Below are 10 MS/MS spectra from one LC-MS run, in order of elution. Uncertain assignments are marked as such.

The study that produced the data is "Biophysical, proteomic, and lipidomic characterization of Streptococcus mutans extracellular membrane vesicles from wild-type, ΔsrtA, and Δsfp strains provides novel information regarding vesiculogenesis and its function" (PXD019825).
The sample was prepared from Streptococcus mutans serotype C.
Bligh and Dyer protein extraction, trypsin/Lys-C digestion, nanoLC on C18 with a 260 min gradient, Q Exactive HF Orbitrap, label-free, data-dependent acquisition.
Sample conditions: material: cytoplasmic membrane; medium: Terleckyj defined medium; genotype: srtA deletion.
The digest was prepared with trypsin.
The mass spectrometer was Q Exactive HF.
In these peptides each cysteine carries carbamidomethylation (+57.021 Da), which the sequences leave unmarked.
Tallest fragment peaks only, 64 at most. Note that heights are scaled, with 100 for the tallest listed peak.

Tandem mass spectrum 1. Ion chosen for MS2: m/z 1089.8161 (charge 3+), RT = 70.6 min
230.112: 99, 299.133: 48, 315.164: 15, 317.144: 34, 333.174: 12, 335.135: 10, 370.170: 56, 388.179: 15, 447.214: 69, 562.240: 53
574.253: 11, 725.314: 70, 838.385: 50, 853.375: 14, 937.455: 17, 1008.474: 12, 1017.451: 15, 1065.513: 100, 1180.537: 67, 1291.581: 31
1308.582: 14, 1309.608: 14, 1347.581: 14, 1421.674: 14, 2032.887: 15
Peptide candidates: unassigned

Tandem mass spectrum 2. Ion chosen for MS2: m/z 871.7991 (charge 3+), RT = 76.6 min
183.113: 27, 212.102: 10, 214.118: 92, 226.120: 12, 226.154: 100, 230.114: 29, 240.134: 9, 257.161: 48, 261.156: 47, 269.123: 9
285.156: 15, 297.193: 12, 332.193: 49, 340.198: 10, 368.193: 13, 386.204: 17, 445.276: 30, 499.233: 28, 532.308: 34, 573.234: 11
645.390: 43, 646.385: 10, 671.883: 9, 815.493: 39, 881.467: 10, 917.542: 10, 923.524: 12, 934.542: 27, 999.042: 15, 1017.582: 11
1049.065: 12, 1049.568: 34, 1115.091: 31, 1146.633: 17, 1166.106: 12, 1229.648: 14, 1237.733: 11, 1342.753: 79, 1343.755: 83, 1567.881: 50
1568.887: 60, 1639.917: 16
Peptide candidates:
1) GVGATMTEVEAPKPVETTGIISIANK - 99%
Backbone bonds with an ion: 14 of 25
Peak identities: 212.102 (int GAT-H2O); 214.118 (b3); 226.154 (int PK); 230.114 (int GAT); 257.161 (a4); 261.156 (y2); 285.156 (b4); 297.193 (int APK); 332.193 (y3); 368.193 (b5-H2O); 386.204 (b5); 445.276 (y4); 499.233 (b6-H2O); 532.308 (y5); 645.390 (y6); 671.883 (y13++); 815.493 (y8); 1017.582 (y10); 1049.065 (y20++); 1146.633 (y11); 1342.753 (y13); 1343.755 (y13 isotope); 1567.881 (y15); 1568.887 (y15 isotope)

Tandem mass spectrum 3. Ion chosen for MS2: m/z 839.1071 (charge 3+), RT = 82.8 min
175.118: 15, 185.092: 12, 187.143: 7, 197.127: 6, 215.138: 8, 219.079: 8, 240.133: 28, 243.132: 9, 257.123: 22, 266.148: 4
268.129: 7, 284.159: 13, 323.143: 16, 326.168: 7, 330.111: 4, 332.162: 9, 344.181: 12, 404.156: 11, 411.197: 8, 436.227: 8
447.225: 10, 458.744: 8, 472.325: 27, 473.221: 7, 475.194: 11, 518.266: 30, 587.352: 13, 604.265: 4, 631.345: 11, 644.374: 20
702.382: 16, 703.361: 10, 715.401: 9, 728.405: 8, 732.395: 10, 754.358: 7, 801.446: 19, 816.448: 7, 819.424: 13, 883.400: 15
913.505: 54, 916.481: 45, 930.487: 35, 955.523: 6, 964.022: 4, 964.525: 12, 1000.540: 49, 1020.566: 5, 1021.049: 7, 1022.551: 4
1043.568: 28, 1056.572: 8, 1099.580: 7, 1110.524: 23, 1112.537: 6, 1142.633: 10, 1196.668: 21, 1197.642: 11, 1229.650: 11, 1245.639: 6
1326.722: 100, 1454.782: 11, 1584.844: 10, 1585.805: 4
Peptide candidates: unidentified
Several fragments fit a peptide of similar m/z: NAHIGFNEPGTAFSSQTHLVDLTPSTIAANSR, charge 4, m/z 839.17; its peaks: 175.118 (y1); 323.143 (b3); 436.227 (b4); 518.266 (y5); 732.395 (y7); 754.358 (b7); 883.400 (b8); 916.481 (y9); 1245.639 (y12)

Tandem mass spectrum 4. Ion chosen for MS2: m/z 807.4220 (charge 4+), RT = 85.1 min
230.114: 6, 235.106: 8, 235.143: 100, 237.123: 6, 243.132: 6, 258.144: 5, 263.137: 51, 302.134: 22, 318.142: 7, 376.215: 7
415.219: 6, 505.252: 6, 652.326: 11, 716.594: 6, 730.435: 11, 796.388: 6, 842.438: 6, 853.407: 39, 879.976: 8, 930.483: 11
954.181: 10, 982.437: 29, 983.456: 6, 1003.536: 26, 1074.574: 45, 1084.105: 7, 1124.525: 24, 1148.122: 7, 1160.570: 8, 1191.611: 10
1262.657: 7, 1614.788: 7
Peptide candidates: no confident match

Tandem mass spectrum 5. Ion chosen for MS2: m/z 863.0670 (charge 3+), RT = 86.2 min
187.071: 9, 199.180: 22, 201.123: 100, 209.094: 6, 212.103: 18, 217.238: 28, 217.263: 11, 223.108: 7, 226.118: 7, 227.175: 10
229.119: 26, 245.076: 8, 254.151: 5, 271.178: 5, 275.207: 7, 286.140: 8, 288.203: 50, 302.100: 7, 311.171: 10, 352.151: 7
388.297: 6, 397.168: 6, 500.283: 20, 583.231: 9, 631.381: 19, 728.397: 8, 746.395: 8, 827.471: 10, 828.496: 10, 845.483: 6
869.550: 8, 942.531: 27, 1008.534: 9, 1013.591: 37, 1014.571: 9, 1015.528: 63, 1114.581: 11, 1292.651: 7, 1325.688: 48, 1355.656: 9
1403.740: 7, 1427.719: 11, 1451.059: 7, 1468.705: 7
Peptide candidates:
1) DIGEEDGQQFLAM[+15.9949]EYVDGADLKK - 90%
Backbone bonds with an ion: 9 of 22; Organism: Streptococcus mutans
Peak identities: 201.123 (a2); 229.119 (b2); 275.207 (y2); 286.140 (b3); 302.100 (int EDG); 388.297 (y3); 397.168 (b4-H2O); 631.381 (y6); 728.397 (y7-H2O); 746.395 (y7); 827.471 (y8-H2O); 845.483 (y8); 1008.534 (y9); 1355.656 (y12)

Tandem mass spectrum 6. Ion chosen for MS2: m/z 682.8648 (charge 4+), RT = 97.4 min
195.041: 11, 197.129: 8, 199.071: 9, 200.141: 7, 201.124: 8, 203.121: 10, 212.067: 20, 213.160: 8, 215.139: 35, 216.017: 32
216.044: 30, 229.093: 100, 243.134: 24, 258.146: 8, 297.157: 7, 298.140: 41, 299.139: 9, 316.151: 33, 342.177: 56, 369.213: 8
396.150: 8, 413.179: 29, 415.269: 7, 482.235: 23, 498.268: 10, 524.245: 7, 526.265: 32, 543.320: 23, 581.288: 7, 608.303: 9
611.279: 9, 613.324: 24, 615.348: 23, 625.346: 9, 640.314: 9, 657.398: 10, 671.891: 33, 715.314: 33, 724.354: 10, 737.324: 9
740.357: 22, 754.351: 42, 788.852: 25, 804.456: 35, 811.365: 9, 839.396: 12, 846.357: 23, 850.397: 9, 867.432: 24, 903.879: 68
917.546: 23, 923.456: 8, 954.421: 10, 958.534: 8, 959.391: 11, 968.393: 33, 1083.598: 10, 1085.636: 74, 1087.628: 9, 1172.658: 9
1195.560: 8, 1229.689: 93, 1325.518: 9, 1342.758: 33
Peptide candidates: no reliable match

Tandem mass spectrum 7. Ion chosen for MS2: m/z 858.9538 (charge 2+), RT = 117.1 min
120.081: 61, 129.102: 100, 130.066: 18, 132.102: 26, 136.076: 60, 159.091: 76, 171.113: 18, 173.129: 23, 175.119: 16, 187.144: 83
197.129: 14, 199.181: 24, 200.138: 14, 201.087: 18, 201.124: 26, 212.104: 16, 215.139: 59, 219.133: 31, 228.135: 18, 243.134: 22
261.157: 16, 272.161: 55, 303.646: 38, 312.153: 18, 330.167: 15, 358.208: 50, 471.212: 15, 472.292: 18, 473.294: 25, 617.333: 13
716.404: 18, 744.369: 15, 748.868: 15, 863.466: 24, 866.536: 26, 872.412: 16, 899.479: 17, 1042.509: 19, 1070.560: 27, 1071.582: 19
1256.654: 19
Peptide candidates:
1) TLGIEIKDEAWLESL - 90%
Backbone bonds with an ion: 5 of 14; Organism: Streptococcus mutans
Peak identities: 132.102 (y1); 159.091 (imm W); 187.144 (a2); 197.129 (b2-H2O); 201.124 (y2-H2O); 215.139 (b2); 219.133 (y2); 272.161 (b3); 330.167 (y3-H2O); 1256.654 (b11)

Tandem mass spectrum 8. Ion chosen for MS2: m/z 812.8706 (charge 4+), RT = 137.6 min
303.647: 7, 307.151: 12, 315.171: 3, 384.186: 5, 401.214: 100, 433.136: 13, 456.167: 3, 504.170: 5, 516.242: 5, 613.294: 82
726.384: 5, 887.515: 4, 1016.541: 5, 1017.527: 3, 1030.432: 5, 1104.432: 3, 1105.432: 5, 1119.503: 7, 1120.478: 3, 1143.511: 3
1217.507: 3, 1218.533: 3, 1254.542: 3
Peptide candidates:
1) ALEGDTAQEDIIM[+15.9949]ELM[+15.9949]HTVDDYIPDPER - 90%
Backbone bonds with an ion: 7 of 27; Organism: Streptococcus mutans
Peak identities: 307.151 (y5++); 384.186 (y3-NH3); 401.214 (y3); 516.242 (y4); 613.294 (y5); 726.384 (y6); 1030.432 (b10); 1119.503 (y9); 1143.511 (b11)

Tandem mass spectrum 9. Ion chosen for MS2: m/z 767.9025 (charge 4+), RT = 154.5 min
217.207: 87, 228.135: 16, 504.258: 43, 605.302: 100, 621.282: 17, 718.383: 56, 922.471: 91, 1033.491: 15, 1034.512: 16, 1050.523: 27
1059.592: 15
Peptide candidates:
1) GTGEIYVQSLNLQQFAGVLQGFITNTNR - 60%
2) something else - 40%
Peak identities: 228.135 (int VQ); 504.258 (y4); 605.302 (y5); 621.282 (b6); 718.383 (y6); 922.471 (y8); 1033.491 (y9-NH3); 1050.523 (y9)

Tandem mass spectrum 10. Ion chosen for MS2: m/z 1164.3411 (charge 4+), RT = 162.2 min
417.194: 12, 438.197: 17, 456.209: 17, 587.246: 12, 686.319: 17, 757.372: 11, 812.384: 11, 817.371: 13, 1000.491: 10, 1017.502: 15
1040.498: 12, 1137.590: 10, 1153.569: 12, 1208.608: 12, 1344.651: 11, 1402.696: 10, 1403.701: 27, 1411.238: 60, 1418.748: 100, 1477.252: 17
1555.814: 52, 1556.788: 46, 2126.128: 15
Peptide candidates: none found